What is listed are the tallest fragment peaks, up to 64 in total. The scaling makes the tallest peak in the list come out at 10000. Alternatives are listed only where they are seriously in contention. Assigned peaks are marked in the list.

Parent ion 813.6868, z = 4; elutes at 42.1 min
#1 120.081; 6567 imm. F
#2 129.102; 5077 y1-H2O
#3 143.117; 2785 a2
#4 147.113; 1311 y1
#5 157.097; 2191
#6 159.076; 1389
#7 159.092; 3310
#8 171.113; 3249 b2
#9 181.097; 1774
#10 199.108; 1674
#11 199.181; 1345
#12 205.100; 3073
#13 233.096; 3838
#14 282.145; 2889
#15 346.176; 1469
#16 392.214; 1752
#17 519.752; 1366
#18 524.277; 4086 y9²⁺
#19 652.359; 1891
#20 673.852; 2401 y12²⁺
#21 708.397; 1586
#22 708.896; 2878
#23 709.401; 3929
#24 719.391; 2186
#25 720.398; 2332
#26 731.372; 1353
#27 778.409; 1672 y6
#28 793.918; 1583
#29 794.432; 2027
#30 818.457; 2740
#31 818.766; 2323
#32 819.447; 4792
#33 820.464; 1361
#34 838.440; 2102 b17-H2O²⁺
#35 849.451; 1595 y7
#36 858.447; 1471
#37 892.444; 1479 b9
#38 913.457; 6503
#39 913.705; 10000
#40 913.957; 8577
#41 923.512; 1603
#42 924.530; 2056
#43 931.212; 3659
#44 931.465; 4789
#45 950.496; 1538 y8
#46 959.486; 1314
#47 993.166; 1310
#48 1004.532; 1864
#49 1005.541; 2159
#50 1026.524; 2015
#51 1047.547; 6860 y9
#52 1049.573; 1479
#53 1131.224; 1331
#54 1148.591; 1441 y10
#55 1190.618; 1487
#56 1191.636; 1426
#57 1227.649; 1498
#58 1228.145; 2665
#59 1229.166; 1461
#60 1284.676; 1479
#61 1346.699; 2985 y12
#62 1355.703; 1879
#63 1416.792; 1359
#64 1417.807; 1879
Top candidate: AVGSLETAYKPFLASSALVPTTPTAFQNELK
Estimated probability: 0.90
Next best: none in contention
Mods: none
Monoisotopic mass: 3250.7125 Da
Precursor mass error: +1.7 ppm
Bond coverage: 9 of 30
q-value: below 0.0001
Precursor neutral mass: 3250.718 Da

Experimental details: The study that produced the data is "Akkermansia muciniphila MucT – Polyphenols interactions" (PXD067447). Sample origin: Akkermansia muciniphila ATCC BAA-835. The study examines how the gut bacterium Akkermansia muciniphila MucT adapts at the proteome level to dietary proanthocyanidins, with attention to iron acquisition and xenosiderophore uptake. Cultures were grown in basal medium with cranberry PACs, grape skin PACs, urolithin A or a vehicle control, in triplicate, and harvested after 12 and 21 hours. Enzyme: trypsin. Spectra from Orbitrap Exploris 480, fragmentation method HCD.